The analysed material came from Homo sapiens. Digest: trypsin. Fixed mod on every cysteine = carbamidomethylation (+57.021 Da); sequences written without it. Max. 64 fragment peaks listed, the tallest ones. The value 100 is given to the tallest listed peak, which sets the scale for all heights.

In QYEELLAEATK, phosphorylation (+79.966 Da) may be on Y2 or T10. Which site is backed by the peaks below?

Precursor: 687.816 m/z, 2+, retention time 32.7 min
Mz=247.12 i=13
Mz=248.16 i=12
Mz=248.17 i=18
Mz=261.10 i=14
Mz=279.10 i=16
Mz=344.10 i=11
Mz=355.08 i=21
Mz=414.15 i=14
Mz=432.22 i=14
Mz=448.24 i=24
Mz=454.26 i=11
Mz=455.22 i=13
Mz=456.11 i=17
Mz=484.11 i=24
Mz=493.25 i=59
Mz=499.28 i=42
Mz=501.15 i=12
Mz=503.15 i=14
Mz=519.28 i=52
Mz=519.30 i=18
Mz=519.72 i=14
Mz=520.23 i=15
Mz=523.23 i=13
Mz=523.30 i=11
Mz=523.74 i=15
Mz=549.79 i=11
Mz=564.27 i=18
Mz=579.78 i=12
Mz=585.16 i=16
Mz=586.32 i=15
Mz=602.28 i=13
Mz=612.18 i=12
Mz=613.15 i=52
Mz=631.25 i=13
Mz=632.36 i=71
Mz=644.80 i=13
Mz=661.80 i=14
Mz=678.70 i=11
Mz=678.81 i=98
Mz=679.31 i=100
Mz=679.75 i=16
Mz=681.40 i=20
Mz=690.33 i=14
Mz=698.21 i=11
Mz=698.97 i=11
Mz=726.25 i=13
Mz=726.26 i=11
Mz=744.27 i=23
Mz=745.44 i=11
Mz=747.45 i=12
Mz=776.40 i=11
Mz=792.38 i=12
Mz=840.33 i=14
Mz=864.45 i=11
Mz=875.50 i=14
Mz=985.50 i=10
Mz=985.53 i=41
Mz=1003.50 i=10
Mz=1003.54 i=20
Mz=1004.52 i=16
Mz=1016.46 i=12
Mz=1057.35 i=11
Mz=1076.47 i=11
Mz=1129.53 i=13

A fit to y4 at 448.24, y5 at 519.28 and y6 at 632.36 is obtained with Y2 and not with T10. Result: site Y2, QY(ph)EELLAEATK.

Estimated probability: 99%
Identified fragments: precursor-NH3 2+ (679.31), precursor-H2O 2+ (678.81), y6 (632.36), b4-NH3 (613.15), y5 (519.28), y9-H2O (985.53), y4 (448.24), b3-NH3 (484.11), y9 (1003.54), b5-NH3 (726.25), y2 (248.16), b4-H2O (612.18), y7 (745.44), a2 (344.10)